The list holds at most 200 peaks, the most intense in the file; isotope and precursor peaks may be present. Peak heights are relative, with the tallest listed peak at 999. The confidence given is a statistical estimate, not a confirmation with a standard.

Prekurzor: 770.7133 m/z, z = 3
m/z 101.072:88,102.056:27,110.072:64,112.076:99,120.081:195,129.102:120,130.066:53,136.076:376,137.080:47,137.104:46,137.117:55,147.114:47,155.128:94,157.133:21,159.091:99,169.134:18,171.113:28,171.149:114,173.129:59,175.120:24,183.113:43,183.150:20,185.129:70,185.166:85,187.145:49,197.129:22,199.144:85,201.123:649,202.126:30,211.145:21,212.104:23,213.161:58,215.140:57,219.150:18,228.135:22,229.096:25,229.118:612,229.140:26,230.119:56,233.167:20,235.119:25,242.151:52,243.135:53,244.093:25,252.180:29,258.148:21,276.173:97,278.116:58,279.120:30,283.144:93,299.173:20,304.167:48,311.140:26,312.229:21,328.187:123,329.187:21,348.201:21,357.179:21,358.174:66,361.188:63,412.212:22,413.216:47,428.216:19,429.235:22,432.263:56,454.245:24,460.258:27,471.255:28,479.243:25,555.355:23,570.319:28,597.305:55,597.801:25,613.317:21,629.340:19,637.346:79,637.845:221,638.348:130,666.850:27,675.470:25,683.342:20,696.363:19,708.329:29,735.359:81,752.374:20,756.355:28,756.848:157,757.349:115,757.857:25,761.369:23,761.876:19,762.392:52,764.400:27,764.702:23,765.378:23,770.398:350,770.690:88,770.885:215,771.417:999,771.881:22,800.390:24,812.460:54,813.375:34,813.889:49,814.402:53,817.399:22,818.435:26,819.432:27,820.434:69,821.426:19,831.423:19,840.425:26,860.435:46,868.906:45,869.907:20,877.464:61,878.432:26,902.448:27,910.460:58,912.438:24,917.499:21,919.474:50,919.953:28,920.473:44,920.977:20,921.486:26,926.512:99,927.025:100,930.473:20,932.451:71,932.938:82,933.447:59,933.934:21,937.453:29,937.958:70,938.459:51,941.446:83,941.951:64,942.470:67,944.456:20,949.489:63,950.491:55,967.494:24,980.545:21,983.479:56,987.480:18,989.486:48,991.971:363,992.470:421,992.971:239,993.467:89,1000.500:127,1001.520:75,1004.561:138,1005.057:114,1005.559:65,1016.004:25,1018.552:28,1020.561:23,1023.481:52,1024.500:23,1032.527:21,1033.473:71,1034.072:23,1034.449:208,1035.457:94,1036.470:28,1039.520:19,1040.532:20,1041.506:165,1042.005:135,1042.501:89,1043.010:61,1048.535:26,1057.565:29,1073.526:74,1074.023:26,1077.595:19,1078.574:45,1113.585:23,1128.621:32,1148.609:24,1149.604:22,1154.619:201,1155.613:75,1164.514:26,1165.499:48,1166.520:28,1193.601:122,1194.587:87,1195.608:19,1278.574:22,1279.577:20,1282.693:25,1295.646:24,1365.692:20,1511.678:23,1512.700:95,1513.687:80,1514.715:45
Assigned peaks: y1 +K 147.11, y9 1034.45, y10 +M 1165.50, y11 +L 1278.57, y12²⁺ +H 708.33, y13 +P 1512.70, y13²⁺ 756.85, y16²⁺ +QQL 941.45, y17²⁺ +T 991.97, y18²⁺ +V 1041.51, b2 +DL 229.12, b3 +V 328.19, b4 +T 429.24, y1-H2O 129.10, y2-H2O 258.15, y2-NH3²⁺ 130.07, y15-NH3²⁺ 868.91, y16-H2O²⁺ 932.45, y16-NH3²⁺ 932.94, b10-NH3 1128.62, b17-H2O²⁺ 944.46, a2 201.12, parent-H2O³⁺ 764.70, internal TQQ 358.17, internal TQQL 471.26, internal PHLM 479.24, immonium Q 101.07, immonium E 102.06, immonium H 110.07, a2+i 202.13, y13²⁺+i 757.35, y13²⁺+2i 757.86, y16-NH3²⁺+i 933.45, y16²⁺+i 941.95, y17²⁺+i 992.47, y17²⁺+2i 992.97, y17²⁺+3i 993.47, y9+i 1035.46, y18²⁺+i 1042.01, y18²⁺+2i 1042.50, y18²⁺+3i 1043.01, y11+i 1279.58
Call: DLVTQQLPHLMPSN(deam)C(cam)GLEEK (confidence 0.90)
Chemical formula: C98H160N26O34S2; Calculated monoisotopic mass: 2309.1032 Da; Protein: Protein S100-A14 (S100A14, Q9HCY8); Neutral mass: 2309.118 Da; Residues whose order the peaks leave open: D1-L2, Q5-L7, P12-E19

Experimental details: The material is from Homo sapiens. Digestion protease: trypsin. How were the ions fragmented? By HCD.